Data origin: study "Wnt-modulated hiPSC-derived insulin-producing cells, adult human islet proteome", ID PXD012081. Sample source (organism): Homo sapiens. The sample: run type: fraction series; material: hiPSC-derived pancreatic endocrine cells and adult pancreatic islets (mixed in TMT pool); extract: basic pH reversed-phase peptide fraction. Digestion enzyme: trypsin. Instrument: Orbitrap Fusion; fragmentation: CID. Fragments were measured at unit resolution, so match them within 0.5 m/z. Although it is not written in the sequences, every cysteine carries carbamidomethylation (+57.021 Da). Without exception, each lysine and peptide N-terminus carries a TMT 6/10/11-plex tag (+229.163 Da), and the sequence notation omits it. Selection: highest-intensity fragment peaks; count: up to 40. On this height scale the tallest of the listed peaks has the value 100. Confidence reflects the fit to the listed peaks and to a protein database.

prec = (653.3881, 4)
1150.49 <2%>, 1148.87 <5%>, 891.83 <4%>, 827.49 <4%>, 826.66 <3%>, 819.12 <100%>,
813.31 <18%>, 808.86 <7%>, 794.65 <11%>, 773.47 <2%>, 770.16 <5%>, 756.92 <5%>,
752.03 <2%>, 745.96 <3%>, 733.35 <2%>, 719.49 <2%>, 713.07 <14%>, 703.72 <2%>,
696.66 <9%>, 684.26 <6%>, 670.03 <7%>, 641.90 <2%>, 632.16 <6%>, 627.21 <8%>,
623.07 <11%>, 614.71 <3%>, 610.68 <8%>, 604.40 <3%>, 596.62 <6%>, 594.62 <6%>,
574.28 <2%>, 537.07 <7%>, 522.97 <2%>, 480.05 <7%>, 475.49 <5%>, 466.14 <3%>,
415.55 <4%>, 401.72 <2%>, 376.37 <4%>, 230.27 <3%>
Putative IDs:
#1 LKEENFFGPKEEVK | 99%
Mods: only the fixed ones
Chemical formula: C110[13C]16H200N22[15N]4O32
Matched intensity: 18%
Source protein: Insulin-like growth factor 2 mRNA-binding protein 1 (IGF2BP1, Q9NZI8)
Location: 474-487
Order taken from the database: K2-E3, G8-K10
Peak labels:
1150.49 <2%> unknown, 1148.87 <5%> unknown, 891.83 <4%> y11^2+, 827.49 <4%> unknown, 826.66 <3%> unknown, 819.12 <100%> unknown,
813.31 <18%> unknown, 808.86 <7%> unknown, 794.65 <11%> unknown, 773.47 <2%> unknown, 770.16 <5%> y9^2+, 756.92 <5%> y13^3+,
752.03 <2%> unknown, 745.96 <3%> unknown, 733.35 <2%> y4, 719.49 <2%> unknown, 713.07 <14%> unknown, 703.72 <2%> unknown,
696.66 <9%> y8^2+, 684.26 <6%> unknown, 670.03 <7%> unknown, 641.90 <2%> unknown, 632.16 <6%> unknown, 627.21 <8%> unknown,
623.07 <11%> y7^2+, 614.71 <3%> unknown, 610.68 <8%> unknown, 604.40 <3%> y3, 596.62 <6%> unknown, 594.62 <6%> unknown,
574.28 <2%> unknown, 537.07 <7%> unknown, 522.97 <2%> unknown, 480.05 <7%> b4^2+, 475.49 <5%> y2, 466.14 <3%> unknown,
415.55 <4%> unknown, 401.72 <2%> unknown, 376.37 <4%> y1, 230.27 <3%> unknown